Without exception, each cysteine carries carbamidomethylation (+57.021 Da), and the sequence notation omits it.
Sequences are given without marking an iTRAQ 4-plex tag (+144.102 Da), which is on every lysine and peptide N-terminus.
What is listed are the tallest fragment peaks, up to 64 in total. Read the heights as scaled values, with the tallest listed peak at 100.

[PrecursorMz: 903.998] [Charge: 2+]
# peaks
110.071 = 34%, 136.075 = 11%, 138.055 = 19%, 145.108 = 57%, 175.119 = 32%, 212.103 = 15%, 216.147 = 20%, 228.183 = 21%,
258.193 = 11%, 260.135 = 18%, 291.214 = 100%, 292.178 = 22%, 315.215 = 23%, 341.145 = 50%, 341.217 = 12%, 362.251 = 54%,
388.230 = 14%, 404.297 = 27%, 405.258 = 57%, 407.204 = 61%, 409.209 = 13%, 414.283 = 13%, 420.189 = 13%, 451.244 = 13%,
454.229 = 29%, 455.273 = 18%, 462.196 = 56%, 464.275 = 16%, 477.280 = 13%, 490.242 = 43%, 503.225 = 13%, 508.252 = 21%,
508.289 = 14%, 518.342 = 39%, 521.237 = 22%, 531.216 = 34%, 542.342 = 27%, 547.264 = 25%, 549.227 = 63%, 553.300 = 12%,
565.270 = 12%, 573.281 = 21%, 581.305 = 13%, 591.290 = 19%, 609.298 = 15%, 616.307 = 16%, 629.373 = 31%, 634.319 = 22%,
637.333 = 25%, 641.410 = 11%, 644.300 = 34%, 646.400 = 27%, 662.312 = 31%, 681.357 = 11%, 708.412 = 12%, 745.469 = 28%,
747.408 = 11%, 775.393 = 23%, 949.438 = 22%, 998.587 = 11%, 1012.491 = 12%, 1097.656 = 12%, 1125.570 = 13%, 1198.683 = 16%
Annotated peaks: y1 291.214; y2 405.258; y3 518.342; y4 646.400; y5 745.469; y9 1198.683; b1 292.178; b2 407.204; b3 508.252; b4 609.298; b7 949.438; y2-NH3 388.230; y4-NH3 629.373; b3-H2O 490.242; b4-H2O 591.290; a4 581.305; internal PNE 341.145; internal LVQ 341.217; internal PNEL 454.229; internal PNELV 553.300; internal PNELVQ 681.357; intact tag 145.108
Match: FDTTPNELVQLNK, probability 0.99
Elemental formula: C75[13C]6H131N19[15N]2O25 | Monoisotopic mass: 1805.9767 Da | Intensity explained: 44% | Protein match: Oxidation resistance protein 1 (Oxr1, Q4KMM3) | Position in protein: 115-127 | Neutral mass: 1805.981 Da | Order not shown by the fragments: P5-E7

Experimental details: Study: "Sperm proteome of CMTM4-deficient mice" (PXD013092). The sample is from Mus musculus. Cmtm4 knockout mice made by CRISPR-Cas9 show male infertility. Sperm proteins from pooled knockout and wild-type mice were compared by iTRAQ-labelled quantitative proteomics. Conditions of this sample: material: sperm; itraq mix: Cmtm4 knockout and wild type. Enzymatic digestion was performed using trypsin. Instrument: Q Exactive.